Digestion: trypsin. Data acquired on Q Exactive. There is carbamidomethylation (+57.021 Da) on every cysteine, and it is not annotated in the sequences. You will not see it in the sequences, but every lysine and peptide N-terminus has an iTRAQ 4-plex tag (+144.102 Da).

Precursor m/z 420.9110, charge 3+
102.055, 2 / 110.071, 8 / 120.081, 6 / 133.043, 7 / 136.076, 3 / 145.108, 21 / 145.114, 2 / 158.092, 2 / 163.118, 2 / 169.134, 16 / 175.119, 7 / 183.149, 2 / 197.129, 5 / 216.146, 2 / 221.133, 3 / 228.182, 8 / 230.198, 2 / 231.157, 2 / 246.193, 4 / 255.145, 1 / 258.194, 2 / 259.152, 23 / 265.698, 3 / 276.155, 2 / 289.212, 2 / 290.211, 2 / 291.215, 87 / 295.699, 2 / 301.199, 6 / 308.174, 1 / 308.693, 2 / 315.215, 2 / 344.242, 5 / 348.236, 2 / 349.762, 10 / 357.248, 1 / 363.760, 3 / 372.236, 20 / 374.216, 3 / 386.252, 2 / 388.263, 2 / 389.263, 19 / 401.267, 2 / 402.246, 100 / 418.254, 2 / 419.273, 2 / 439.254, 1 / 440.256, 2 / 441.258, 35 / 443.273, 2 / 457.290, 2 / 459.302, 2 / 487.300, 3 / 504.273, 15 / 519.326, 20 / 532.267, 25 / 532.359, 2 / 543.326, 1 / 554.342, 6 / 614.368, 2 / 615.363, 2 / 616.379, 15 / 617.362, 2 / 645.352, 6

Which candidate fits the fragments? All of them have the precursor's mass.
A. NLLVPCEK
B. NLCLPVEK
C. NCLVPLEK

B
How many b and y ions match? 3 for A, 8 for B and 3 for C.

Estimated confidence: confident, 98%
Identified fragments: {"E immonium": 102.055, "C(cam) immonium": 133.043, "whole tag": 145.108, "int. PV-CO": 169.134, "int. PV": 197.129, "a1": 231.157, "b1": 259.152, "y1": 291.215, "y4++": 308.693, "a2": 344.242, "b2": 372.236, "y2-H2O": 402.246, "int. LPVE": 439.254, "a3": 504.273, "y3": 519.326, "b3": 532.267, "y4": 616.379, "b4": 645.352}